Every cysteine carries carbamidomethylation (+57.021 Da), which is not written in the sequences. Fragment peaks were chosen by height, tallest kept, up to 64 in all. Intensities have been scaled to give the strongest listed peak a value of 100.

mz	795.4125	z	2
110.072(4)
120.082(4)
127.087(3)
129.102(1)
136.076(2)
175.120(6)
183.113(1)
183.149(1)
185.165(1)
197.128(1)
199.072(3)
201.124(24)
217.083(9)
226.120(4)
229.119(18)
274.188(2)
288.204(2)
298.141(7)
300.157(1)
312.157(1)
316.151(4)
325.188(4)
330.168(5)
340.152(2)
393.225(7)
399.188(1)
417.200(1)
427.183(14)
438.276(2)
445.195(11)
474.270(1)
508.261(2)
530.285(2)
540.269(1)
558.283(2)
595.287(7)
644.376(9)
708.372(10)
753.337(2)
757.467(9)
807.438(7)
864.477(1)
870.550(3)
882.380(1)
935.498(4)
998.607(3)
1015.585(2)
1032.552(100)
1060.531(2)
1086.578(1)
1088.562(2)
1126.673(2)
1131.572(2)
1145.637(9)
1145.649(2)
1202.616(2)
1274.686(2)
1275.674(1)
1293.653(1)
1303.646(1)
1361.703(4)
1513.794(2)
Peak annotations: y1 (175.12), y3 (393.23), y5 (595.29), y6 (708.37), y7 (807.44), y8 (935.50), y9 (1032.55), y10 (1145.64), y11 (1274.69), y12 (1361.70), b2 (229.12), b3 (316.15), b4 (445.20), b5 (558.28), b3-18 (298.14), b4-18 (427.18), b5-18 (540.27), a2 (201.12), a4 (417.20), a5 (530.29), SE-18 internal (199.07), SE internal (217.08), PQ internal (226.12), ISE-18 internal (312.16), PQV internal (325.19), ISE internal (330.17), LPQV internal (438.28), F immonium (120.08)
Putative IDs: {"DISELPQVISDAFR": "99%"}
Chemical formula: C70H112N18O24
Monoisotopic mass: 1588.8097 Da
Bond coverage: 10 of 13
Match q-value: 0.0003
Observed mass: 1588.810 Da
Stretches of unproven order: D1-I2, S10-D11, A12-F13

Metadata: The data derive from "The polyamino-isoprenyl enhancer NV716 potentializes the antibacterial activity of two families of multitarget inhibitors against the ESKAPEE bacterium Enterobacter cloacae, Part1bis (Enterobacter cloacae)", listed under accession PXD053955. Sample source (organism): Enterobacter cloacae. Sample conditions: strain: ATCC 23355; material: cell lysate; extract: streptavidin enrichment of click-labelled proteins. Protease for the digest: trypsin. The instrument in this experiment was Q Exactive Plus. Charge deconvolution was applied to those fragments whose charge was readable.